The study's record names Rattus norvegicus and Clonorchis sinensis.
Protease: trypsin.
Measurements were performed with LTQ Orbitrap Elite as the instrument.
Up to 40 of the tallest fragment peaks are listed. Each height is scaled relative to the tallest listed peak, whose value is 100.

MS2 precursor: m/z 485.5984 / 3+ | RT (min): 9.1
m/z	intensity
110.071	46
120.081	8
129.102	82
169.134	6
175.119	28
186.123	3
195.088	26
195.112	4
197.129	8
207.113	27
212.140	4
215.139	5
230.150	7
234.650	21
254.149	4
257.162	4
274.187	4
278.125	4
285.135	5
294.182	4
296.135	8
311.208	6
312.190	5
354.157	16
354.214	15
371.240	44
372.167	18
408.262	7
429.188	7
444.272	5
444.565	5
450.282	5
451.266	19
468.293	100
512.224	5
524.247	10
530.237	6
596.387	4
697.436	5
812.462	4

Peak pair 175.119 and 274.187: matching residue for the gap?
The distance between the peaks is 99.068, which fits the residue mass of valine (V), 99.068.

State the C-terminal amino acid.
Arginine (R).

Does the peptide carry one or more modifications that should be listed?
No, none to report.

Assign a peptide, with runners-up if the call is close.
SFHGTLDTKPPVR
Match confidence: very high
Other candidates: none

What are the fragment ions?
y4 (468.29) | imm. H (110.07) | y3 (371.24) | y1 (175.12) | a2 (207.11) | internal HG (195.09) | y4(2+) (234.65) | y4-NH3 (451.27) | b3 (372.17) | b3-H2O (354.16) | y3-NH3 (354.21) | internal HGT (296.14) | internal PV (197.13) | imm. F (120.08) | internal TK (230.15) | b4 (429.19) | internal PV-CO (169.13) | b5 (530.24) | internal FH (285.14) | y6 (697.44) | internal TL (215.14) | b5-H2O (512.22) | y4-H2O (450.28) | internal PP (195.11) | internal HGT-H2O (278.13) | internal TK-H2O (212.14) | internal PPV (294.18) | y2 (274.19) | y5 (596.39) | y2-NH3 (257.16) | y7 (812.46) | y3(2+) (186.12)

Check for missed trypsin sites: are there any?
No missed cleavages.

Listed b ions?
b3, b4 and b5.

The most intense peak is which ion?
The peak at m/z 468.293 comes from y4, that is, the last 4 residues (PPVR), charge 1+.